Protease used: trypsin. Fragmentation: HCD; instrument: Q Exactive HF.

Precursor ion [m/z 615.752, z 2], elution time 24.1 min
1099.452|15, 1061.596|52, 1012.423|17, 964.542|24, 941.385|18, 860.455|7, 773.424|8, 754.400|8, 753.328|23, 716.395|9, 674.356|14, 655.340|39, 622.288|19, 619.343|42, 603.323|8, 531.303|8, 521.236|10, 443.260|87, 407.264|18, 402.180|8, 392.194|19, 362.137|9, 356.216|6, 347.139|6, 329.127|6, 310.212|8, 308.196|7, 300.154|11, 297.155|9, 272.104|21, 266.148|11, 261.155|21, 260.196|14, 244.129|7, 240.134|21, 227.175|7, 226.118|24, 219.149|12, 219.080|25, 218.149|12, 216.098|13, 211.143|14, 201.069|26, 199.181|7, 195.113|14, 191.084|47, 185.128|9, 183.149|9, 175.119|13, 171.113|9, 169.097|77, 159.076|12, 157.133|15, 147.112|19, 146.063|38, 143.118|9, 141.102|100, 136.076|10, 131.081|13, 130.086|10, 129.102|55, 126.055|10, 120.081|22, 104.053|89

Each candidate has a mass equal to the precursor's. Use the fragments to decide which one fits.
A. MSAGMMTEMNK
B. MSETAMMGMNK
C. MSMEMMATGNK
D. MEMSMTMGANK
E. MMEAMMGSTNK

Option A.

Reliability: 99%
Peaks accounted for:
m/z 147.112: y_1+
m/z 261.155: y_2+
m/z 392.194: y_3+
m/z 521.236: y_4+
m/z 622.288: y_5+
m/z 753.328: y_6+
m/z 941.385: y_8+
m/z 1012.423: y_9+
m/z 1099.452: y_10+
m/z 219.080: b_2+
m/z 347.139: b_4+
m/z 129.102: y_1-H2O+
m/z 130.086: y_1-NH3+
m/z 244.129: y_2-NH3+
m/z 201.069: b_2-H2O+
m/z 272.104: b_3-H2O+
m/z 329.127: b_4-H2O+
m/z 191.084: a_2+
m/z 216.098: internal-SAG
m/z 362.137: internal-MTE
m/z 104.053: imm. M